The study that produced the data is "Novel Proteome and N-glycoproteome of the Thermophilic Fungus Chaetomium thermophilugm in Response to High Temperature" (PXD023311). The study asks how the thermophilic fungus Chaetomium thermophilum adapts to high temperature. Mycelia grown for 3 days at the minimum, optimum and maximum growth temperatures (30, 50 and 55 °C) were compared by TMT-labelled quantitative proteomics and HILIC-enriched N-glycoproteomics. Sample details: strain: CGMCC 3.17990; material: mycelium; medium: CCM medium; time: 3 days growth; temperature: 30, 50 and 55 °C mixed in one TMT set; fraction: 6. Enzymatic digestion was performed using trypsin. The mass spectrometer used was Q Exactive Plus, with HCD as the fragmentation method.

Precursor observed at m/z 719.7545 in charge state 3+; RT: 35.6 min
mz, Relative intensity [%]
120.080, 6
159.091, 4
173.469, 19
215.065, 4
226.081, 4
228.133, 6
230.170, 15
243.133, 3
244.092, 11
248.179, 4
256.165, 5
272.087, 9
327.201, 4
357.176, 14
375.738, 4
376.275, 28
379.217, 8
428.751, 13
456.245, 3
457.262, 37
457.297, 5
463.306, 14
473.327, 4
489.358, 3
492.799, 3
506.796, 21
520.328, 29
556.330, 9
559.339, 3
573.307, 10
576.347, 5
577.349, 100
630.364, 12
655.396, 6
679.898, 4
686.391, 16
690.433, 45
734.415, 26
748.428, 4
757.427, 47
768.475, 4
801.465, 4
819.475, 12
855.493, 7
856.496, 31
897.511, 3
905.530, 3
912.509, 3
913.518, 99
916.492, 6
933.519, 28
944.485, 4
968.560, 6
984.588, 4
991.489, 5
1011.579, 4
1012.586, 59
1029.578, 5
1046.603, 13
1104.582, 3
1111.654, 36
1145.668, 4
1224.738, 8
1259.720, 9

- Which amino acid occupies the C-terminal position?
  Lysine, i.e. K.

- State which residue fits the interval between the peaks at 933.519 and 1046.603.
  The distance between the peaks is 113.084, which fits the residue mass of leucine or isoleucine (L/I), 113.084.

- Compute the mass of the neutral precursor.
  Neutral mass: 2156.242 Da; formula: (m/z − 1.00728) × 3.

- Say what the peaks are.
  376.275 (y1 +K[TMT6plex]); 463.306 (y2 +S); 520.328 (y3 +G); 577.349 (y4 +G); 690.433 (y5 +L); 819.475 (y6 +E); 933.519 (y7 +N); 1046.603 (y8 +L); 1145.668 (y9 +V); 573.307 (b3 +[TMT6plex]-IDD); 686.391 (b4 +I); 757.427 (b5 +A); 856.496 (b6 +V); 913.518 (b7 +G); 1012.586 (b8 +V); 1111.654 (b9 +V); 1224.738 (b10 +L); 559.339 (y4-H2O); 801.465 (y6-H2O); 916.492 (y7-NH3); 1029.578 (y8-NH3); 984.588 (a8); 226.081 (NE-H2O internal); 228.133 (LN internal); 243.133 (EL internal); 244.092 (NE internal); 256.165 (VGV internal); 327.201 (VLN internal); 357.176 (LNE internal); 456.245 (VLNE internal); 230.170 (whole tag)

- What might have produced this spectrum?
  [TMT6plex]-IDDIAVGVVLNELGGSK[TMT6plex] (near certain)